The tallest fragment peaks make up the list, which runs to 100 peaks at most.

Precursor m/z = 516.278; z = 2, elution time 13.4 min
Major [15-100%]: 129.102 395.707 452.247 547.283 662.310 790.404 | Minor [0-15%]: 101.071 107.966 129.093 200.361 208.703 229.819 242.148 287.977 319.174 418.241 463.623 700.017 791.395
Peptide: GALKDEVSGR, secure
Formula: C42H74N14O16 | Monoisotopic mass: 1030.5407 Da | Explained intensity: 60% | Residues the ladder does not order: G1-A2, S8-R10
Marked peaks: [(101.071, "a2"), (242.148, "b3"), (319.174, "y3"), (395.707, "y7++"), (418.241, "y4"), (452.247, "y8++"), (547.283, "y5"), (662.310, "y6"), (790.404, "y7")]

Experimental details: The sample originates from Xenopus laevis. The sample: material: egg extract replicating chromatin; fraction: band 04. The peptides result from digestion with trypsin. The instrument in this experiment was Orbitrap Fusion Lumos.